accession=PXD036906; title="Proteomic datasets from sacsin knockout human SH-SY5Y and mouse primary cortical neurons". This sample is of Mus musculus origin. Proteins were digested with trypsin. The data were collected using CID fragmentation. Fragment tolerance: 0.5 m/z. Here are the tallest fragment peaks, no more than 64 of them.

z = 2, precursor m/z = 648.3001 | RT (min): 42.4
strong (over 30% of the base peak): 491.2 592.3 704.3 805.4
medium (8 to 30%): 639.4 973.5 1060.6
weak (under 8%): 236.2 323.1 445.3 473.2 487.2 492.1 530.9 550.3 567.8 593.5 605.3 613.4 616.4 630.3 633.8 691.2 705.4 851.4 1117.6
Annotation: y2 = 236.2; y3 = 323.1; y5 = 491.2; y6 = 592.3; y8 = 851.4; b3 = 445.3; b4 = 605.3; b5 = 704.3; b6 = 805.4; b8 = 973.5; b9 = 1060.6; b10 = 1117.6; y5-H2O = 473.2; p-H2O 2+ = 639.4; y5 13C = 492.1; b5 13C = 705.4
Rank 1: [+229.1629]-SGAC[+57.0215]VTPASGC[+57.0215]
P(correct): 0.99
Chemical formula: C48[13C]4H87N14[15N]O19S2
Monoisotopic mass: 1294.5849 Da
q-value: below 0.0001
Species: Mus musculus
Measured neutral mass: 1294.586 Da
Stretches of unproven order: S1-A3, P7-A8